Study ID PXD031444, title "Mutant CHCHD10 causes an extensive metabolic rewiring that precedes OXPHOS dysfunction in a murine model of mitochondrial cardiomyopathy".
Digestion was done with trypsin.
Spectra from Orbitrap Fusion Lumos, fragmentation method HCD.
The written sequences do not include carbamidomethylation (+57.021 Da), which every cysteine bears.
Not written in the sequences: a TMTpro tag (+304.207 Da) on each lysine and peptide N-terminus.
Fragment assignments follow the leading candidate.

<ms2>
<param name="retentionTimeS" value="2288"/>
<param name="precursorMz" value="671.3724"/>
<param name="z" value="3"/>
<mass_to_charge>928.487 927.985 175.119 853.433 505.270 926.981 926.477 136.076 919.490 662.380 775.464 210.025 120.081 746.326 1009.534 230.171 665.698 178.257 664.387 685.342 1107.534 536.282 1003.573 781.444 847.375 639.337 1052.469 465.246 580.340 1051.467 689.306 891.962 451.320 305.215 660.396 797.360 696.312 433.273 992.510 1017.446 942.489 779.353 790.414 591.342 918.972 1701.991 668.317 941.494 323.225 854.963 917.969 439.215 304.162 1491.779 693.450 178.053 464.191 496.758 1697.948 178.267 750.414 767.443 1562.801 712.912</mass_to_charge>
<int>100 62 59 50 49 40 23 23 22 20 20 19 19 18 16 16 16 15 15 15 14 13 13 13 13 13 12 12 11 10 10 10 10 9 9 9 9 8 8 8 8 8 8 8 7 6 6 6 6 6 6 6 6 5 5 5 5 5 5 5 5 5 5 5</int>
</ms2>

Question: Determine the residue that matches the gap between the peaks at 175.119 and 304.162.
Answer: The difference is 129.043, which corresponds to glutamate (E), residue mass 129.043.

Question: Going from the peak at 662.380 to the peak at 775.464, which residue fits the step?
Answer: The two peaks differ by 113.084; this matches leucine or isoleucine (L/I), residue mass 113.084.

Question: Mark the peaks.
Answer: F immonium at 120.081, y1 at 175.119, y2 at 304.162, whole tag at 305.215, b1 at 433.273, y8-NH3²⁺ at 496.758, y8²⁺ at 505.270, b8²⁺ at 580.340, b3 at 591.342, b4 at 662.380, b10²⁺ at 664.387, parent-NH3³⁺ at 665.698, y5-NH3 at 668.317, y5 at 685.342, b11²⁺ at 712.912, b5 at 775.464, b12²⁺ at 781.444, y14²⁺ at 790.414, y7 at 853.433, b14²⁺ at 919.490, y8-NH3 at 992.510, b7 at 1003.573, y8 at 1009.534, y9-NH3 at 1107.534, y13-NH3 at 1491.779, y14-NH3 at 1562.801

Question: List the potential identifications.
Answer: QASALIDRPAPHFER
Estimated confidence: 0.99
Probably co-isolated: CACTYGFTGPQCER [z=3] - y3 at 464.191, b2 at 536.282, y5 at 689.306, b3 at 696.312, y6 at 746.326, b4 at 797.360, y7 at 847.375, b6 at 1017.446, y9 at 1051.467